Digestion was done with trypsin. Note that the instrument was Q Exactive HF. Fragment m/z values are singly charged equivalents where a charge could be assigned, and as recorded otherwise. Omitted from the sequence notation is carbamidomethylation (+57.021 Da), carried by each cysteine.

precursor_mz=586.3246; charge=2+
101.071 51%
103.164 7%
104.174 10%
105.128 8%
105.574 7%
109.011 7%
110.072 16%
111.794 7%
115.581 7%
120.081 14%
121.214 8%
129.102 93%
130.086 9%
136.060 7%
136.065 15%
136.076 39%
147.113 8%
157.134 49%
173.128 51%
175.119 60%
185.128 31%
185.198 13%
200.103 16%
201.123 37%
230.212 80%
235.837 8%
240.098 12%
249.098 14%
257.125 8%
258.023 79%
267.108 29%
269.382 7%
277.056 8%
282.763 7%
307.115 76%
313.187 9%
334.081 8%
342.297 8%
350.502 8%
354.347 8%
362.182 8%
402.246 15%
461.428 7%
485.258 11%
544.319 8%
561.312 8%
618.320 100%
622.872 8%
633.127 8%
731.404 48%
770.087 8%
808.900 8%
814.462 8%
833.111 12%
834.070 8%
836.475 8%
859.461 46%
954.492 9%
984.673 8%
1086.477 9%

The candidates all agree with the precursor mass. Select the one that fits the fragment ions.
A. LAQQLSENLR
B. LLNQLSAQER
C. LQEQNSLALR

Answer: A (LAQQLSENLR). Per candidate, the matched b and y ions number 7 for A, 1 for B and 1 for C.

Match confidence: confident
Matched peaks:
- y5, 618.320
- y1, 175.119
- immonium Q, 101.071
- a2, 157.134
- y6, 731.404
- y7, 859.461
- b2, 185.128
- y3, 402.246
- y8-H2O^2, 485.258
- b3, 313.187